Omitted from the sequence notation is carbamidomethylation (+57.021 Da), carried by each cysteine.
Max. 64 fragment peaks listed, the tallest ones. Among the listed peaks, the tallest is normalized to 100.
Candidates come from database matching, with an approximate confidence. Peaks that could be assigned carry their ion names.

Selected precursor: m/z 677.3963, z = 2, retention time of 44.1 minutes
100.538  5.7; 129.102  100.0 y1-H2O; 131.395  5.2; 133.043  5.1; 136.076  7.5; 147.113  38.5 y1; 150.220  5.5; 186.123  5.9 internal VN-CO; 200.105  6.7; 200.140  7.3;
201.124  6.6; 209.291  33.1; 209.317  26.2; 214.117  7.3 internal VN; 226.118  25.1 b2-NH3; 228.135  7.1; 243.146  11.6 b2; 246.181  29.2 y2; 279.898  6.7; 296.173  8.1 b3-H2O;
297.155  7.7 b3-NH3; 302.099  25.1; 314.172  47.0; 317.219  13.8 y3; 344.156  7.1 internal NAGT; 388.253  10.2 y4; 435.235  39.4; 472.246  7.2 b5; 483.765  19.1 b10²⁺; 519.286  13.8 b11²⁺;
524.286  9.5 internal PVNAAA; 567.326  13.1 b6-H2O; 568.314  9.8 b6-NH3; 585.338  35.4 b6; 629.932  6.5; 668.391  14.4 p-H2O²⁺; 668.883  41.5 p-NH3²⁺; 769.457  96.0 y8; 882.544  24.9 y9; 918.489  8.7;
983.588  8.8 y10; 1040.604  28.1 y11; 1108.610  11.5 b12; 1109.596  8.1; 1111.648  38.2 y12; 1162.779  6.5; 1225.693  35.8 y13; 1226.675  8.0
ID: KNAGTLPVNAAAVK
How sure: 99%
Mods: none
Mass error: +0.3 ppm
Explained intensity: 71%
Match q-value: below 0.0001
Protein match: Phosphoglucomutase (BSQ49_03095, A0A3Q8C8Z5)
Protein positions: 343-356
Neutral mass: 1352.778 Da
Stretches of unproven order: P7-A10

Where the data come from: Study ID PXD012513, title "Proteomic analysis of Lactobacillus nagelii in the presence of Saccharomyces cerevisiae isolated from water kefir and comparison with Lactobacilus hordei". Label-free proteomics of water kefir lactic acid bacteria (Lactobacillus nagelii and Lactobacillus hordei) grown alone or in co-culture with Saccharomyces cerevisiae, to predict metabolic exchange between bacteria and yeast. Cultures were grown in water kefir medium for 10 h in triplicate; this dataset holds a single-culture L. hordei run. Recorded for this sample: organism: Liquorilactobacillus hordei; strain: TMW 1.1822; material: whole culture cells; treatment: none (single culture); time: 10 hour; medium: water kefir medium. Proteins were subjected to digestion with trypsin. Precursors were fragmented using HCD; instrument: Q Exactive HF.